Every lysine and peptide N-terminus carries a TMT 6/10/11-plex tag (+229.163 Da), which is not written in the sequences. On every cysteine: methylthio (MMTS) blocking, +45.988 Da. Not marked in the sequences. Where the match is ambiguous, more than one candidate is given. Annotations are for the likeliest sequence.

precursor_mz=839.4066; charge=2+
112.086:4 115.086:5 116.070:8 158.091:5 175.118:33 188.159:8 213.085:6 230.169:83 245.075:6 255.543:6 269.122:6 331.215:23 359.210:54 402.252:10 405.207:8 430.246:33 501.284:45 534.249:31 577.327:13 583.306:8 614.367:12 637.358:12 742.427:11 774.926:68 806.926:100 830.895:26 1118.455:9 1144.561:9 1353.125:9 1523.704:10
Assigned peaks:
175.118  y1 +R
405.207  y3 +TE
534.249  y4 +E
359.210  b1 +E
430.246  b2 +A
501.284  b3 +A
614.367  b4 +L
742.427  b5 +Q
1144.561  b9
158.091  y1-NH3
331.215  a1
402.252  a2
830.895  precursor-NH3²⁺
245.075  internal ED
112.086  R-NH3 immonium
230.169  cleaved tag
Best candidate: EAALQGTEDETER, secure, 99%
Mods: only the fixed ones; Precursor mass error: -4.1 ppm; Explained intensity: 60%; Backbone bonds with an ion: 8 of 12; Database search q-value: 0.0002; Protein: N-lysine methyltransferase SETD6 (Setd6, D3ZSK5); Position in protein: 321-333; Protein's organism: Rattus norvegicus; Measured neutral mass: 1676.799 Da

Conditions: The study's record names Mus musculus and Rattus norvegicus. Protein cleavage by trypsin. The peptides were measured on Q Exactive HF.